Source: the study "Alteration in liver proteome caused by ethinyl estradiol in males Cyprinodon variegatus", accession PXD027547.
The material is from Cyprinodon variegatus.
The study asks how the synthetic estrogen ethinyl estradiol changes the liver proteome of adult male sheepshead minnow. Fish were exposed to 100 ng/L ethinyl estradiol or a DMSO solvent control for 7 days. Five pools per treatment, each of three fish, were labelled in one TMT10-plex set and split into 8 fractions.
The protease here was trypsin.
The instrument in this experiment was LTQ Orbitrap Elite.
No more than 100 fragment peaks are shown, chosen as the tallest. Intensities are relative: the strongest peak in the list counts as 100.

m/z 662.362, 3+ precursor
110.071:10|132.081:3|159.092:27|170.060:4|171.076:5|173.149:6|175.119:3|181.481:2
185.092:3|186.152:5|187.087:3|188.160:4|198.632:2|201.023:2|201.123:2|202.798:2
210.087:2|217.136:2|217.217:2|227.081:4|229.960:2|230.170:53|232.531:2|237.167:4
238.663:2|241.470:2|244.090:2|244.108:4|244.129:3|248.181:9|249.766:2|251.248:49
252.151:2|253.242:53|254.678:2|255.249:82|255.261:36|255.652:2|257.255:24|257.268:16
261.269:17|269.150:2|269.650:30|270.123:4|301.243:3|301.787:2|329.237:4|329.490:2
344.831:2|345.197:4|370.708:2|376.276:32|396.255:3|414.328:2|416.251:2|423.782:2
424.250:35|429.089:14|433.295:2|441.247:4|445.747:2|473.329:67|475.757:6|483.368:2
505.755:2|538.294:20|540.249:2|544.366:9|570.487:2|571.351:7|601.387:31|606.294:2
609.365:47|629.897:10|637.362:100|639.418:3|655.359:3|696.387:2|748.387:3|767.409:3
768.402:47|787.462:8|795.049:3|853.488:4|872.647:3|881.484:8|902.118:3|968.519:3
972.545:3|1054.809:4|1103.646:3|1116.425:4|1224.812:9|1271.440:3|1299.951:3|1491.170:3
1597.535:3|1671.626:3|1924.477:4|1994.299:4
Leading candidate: (tmt)-H(cam)NVMISTEWGAPK(tmt) (prob. 90%)
Modifications: a TMT 6/10/11-plex tag on the N-terminus, carbamidomethylation on H1 and a TMT 6/10/11-plex tag on K13
Formula: C83[13C]8H143N21[15N]2O24S
Monoisotopic mass: 1984.0606 Da
Share of listed intensity explained: 52%
Source protein: Methanethiol oxidase (A0A3Q2CXJ8)
Order not fixed by the main ion series: T7-E8
Interpreted peaks: 110.071 = immonium H, 159.092 = immonium W, 201.123 = internal IS, 230.170 = tag ion, 237.167 = y2²⁺, 244.108 = internal WG, 269.650 = b2²⁺, 376.276 = y1, 396.255 = a1, 424.250 = b1, 441.247 = b5²⁺, 473.329 = y2, 475.757 = b6-H2O²⁺, 538.294 = b2, 544.366 = y3, 601.387 = y4, 609.365 = a3, 637.362 = b3, 768.402 = b4, 787.462 = y5, 853.488 = a5, 881.484 = b5, 968.519 = b6